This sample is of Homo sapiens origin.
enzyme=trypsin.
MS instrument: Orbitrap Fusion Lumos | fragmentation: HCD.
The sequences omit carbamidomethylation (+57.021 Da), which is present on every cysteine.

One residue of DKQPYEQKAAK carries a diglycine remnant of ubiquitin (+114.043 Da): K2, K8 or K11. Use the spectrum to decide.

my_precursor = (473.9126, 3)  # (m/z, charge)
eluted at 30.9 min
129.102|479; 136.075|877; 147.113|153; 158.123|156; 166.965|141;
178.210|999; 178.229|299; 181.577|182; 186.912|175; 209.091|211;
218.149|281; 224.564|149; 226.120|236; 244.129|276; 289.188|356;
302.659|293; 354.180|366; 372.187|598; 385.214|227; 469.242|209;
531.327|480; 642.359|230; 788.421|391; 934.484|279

It is on K8, making the peptide DKQPYEQK(gg)AAK. The assignment to K8 agrees with y1 at 147.113, y2 at 218.149 and y3 at 289.188, while the assignment to K11 does not. K8 accounts for b3 at 372.187, y4 at 531.327 and y6 at 788.421, which K2 cannot do.

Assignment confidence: 99%
Assigned peaks:
147.113 → y1
218.149 → y2
289.188 → y3
531.327 → y4
788.421 → y6
244.129 → b2
372.187 → b3
469.242 → b4
129.102 → y1-H2O
642.359 → y5-NH3
226.120 → b2-H2O
354.180 → b3-H2O
136.075 → imm(Y)